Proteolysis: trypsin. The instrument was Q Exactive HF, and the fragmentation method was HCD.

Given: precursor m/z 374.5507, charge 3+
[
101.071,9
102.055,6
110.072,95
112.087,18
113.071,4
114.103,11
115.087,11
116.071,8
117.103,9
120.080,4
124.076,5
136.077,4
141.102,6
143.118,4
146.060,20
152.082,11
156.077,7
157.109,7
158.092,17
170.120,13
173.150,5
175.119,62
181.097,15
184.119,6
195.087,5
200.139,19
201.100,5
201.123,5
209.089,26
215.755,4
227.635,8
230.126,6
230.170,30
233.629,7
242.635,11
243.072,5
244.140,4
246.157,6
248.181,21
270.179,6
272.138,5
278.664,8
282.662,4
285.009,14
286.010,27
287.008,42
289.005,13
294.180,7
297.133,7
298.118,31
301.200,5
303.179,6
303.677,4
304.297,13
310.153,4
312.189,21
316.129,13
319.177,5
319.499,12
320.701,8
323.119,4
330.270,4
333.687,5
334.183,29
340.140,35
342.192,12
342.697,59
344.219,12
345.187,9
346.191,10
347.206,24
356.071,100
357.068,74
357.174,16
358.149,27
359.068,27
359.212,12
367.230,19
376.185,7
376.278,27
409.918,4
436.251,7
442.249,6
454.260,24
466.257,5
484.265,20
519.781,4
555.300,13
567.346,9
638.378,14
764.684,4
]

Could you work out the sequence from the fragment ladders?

The precursor at m/z 374.5507, charge 3+, has a neutral mass of 1120.630 Da.

y-ion series, C-terminus onward, starting at 19.018 (water plus a proton):
y1 175.119: +156.101 = R
y2 246.157: +71.038 = A
y3 347.206: +101.049 = T
y4 484.265: +137.059 = H
y5 555.300: +71.035 = A
Intact peptide (MH+) less the final y ion: 566.34 = an unresolved gap

b fragments, read from the N-terminus, starting with one proton (1.007):
b1 367.230: +366.223 = H with the terminal +229.16
b2 454.260: +87.030 = S
b3 567.346: +113.086 = L/I
b4 638.378: +71.032 = A

The peptide comes out as (tmt)-HSLAHTAR, calculated mass 1120.630 Da. Note that the steps do not separate L from I.

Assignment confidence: firm, 99%
Labelled peaks: 175.119 is y1+; 246.157 is y2+; 347.206 is y3+; 484.265 is y4+; 242.635 is y4++; 555.300 is y5+; 367.230 is b1+; 184.119 is b1++; 454.260 is b2+; 227.635 is b2++; 567.346 is b3+; 638.378 is b4+; 157.109 is y1-H2O+; 158.092 is y1-NH3+; 466.257 is y4-H2O+; 233.629 is y4-H2O++; 436.251 is b2-H2O+; 310.153 is internal AHT; 110.072 is imm. H; 112.087 is imm. R-NH3; 230.170 is tag ion